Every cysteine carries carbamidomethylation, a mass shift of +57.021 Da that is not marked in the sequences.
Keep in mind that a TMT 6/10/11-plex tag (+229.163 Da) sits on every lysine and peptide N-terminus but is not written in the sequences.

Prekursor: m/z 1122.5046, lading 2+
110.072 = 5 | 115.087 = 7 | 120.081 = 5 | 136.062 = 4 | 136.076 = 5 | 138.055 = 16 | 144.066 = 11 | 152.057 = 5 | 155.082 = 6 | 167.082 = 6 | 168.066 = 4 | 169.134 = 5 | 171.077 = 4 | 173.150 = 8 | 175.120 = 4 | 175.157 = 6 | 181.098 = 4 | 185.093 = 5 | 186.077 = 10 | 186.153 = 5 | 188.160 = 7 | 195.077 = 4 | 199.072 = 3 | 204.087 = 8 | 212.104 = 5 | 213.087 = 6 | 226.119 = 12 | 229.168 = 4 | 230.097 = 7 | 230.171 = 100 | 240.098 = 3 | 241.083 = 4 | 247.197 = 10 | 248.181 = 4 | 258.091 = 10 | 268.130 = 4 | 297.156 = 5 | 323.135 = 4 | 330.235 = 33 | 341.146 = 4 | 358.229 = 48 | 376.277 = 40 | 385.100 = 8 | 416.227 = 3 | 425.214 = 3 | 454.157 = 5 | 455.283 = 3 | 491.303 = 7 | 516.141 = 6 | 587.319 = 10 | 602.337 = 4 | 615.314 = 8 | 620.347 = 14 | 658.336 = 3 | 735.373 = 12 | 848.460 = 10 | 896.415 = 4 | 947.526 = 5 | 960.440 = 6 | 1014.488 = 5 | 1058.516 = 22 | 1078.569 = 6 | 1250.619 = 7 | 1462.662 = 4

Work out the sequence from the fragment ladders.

A precursor at m/z 1122.5046 with charge 2+ means a neutral mass of 2242.995 Da.

The y-ion series, read from the C-terminus, with a start of 19.018 (water plus a proton):
y1 376.277: +357.259 = K(+229.16)
y2 491.303: +115.026 = D
y3 620.347: +129.044 = E
y4 735.373: +115.026 = D
y5 848.460: +113.087 = L/I
y6 947.526: +99.066 = V
y7 1078.569: +131.043 = M
y9 1250.619: +172.050 = a gap consistent with D + G
Final y -> MH+: 993.38 = a gap that this step does not resolve

b ions in order from the N-terminus, measured from a proton (1.007):
b1 358.229: +357.222 = Q with the terminal +229.16
b2 455.283: +97.054 = P
b3 615.314: +160.031 = C(+57.02)

b 615.314 plus y 1250.619 differs from the neutral mass plus two protons by 379.08 = a gap that this step does not resolve

These singly charged ions give only part of the sequence: QPC[379.08 Da][172.050 Da]MVLDEDK. Read L as L or I.

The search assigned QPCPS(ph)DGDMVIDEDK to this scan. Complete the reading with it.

PS(ph)D weighs 379.078, for the gap of 379.08.
GD weighs 172.048, for the gap of 172.050.
Total: 2242.989 Da calculated, 2242.995 Da from the precursor.

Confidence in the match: secure, 99%
Annotation: 230.171 is whole tag | 358.229 is b1 | 376.277 is y1 | 330.235 is a1 | 620.347 is y3 | 735.373 is y4 | 848.460 is y5 | 587.319 is a3 | 615.314 is b3 | 491.303 is y2 | 1250.619 is y9 | 1078.569 is y7 | 947.526 is y6 | 602.337 is y3-H2O | 896.415 is b6-H3PO4 | 455.283 is b2